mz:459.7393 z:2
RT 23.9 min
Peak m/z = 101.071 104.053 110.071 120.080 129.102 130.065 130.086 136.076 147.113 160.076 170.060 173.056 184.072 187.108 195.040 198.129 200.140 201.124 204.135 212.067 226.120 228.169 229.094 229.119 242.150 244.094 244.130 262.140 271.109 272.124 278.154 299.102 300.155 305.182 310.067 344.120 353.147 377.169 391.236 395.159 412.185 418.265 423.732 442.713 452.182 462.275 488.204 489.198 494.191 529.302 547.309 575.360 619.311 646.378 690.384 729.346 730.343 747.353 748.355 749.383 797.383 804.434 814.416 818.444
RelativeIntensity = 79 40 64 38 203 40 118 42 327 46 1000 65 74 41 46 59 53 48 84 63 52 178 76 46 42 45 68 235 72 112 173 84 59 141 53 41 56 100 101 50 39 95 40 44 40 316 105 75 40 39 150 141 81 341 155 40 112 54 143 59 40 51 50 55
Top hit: NNDIALMK (prob. 99%)
Chemical formula: C38H67N11O13S; Error: -0.0 ppm; Matched intensity: 28%; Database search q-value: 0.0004; Organism: Equus caballus; Precursor neutral mass: 917.464 Da; Order not fixed by the main ion series: none
Explained peaks:
y1 147.113
y2 278.154
y3 391.236
y4 462.275
y5 575.360
y6 690.384
y7 804.434
b2 229.094
b3 344.120
y1-H2O 129.102
y1-NH3 130.086
b2-NH3 212.067
internal DIA 300.155
M immonium 104.053
Another precursor seems to contribute: DGVVEITGK/2 at m/z 459.25, with b2 173.056, y2 204.135, b3 272.124, y3 305.182, y4 418.265, y5 547.309, y6 646.378

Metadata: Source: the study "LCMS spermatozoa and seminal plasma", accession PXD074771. The sample comes from Equus caballus. Sample conditions: material: spermatozoa (semen pellet). Peptides were generated by digestion with trypsin. Run on Q Exactive HF, fragmented with HCD.